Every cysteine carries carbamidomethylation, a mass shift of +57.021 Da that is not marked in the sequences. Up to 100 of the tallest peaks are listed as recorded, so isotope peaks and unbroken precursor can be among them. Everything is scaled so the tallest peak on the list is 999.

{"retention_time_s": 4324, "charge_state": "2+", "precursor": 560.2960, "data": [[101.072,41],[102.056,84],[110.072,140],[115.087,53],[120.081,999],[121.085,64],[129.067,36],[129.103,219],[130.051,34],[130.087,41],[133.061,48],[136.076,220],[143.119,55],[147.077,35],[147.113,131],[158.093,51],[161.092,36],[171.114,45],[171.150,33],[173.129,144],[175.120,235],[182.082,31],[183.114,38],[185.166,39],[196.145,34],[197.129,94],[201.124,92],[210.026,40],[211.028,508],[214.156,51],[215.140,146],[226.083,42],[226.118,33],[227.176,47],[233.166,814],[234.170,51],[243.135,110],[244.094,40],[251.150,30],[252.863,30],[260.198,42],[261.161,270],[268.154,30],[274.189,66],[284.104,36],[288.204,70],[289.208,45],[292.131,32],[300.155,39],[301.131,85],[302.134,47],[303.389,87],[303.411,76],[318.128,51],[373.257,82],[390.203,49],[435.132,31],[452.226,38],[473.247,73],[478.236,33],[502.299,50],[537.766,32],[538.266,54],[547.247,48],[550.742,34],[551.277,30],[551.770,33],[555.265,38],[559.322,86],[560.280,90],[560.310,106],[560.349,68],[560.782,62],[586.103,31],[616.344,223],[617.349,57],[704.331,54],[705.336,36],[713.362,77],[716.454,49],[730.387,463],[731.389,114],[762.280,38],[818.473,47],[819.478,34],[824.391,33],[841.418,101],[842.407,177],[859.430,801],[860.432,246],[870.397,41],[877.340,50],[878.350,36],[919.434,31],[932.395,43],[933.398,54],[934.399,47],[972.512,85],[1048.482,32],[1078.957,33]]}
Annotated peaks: 120.081 Imm-F, 233.166 a2, 859.430 y8, 730.387 y7, 261.161 b2, 860.432 y8 13C, 175.120 y1, 616.344 y6, 842.407 y8-NH3, 215.140 internal LE-CO, 731.389 y7 13C, 243.135 internal LE, 841.418 y8-H2O, 972.512 y9, 102.056 Imm-E, 373.257 y3, 713.362 y7-NH3, 274.189 y2, 121.085 Imm-F 13C, 617.349 y6 13C, 158.093 y1-NH3, 234.170 a2 13C, 502.299 y4, 390.203 b3, 226.083 internal EN-H2O, 244.094 internal EN
Proposed peptide: FLENGGEVVR
Assignment confidence: very high
Competing matches: none
Mods: none
Monoisotopic mass: 1118.5720 Da
Explained intensity: 55%
Backbone bonds with an ion: 8 of 9
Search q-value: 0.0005
Observed mass: 1118.577 Da
Order taken from the database: none

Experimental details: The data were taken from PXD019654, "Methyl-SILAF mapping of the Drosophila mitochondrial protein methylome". The material is from Drosophila melanogaster. For digestion, trypsin was used. Fragmentation = HCD.